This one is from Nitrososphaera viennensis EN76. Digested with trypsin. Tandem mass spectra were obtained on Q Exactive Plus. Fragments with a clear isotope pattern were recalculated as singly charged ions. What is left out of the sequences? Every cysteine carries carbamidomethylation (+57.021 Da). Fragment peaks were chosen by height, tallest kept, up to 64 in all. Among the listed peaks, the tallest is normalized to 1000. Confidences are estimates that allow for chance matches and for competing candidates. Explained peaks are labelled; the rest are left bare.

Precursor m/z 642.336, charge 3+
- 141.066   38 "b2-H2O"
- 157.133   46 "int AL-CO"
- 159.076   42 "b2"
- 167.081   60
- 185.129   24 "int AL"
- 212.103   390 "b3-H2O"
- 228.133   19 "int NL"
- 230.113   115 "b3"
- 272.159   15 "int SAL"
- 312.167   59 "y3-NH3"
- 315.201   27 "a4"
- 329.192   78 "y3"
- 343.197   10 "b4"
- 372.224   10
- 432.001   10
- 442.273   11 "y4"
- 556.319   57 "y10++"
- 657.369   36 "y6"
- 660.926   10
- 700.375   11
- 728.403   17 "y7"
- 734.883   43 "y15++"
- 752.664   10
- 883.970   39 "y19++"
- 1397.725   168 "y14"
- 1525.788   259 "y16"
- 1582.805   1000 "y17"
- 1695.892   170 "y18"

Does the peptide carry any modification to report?
The answer is no.

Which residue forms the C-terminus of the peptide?
Arginine, symbol R.

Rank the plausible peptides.
#1 ASALGGAGGGDRNLASQIPGR [0.99]

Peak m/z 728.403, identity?
The m/z 728.403 peak is y7, meaning the last 7 residues (ASQIPGR), charge 1+.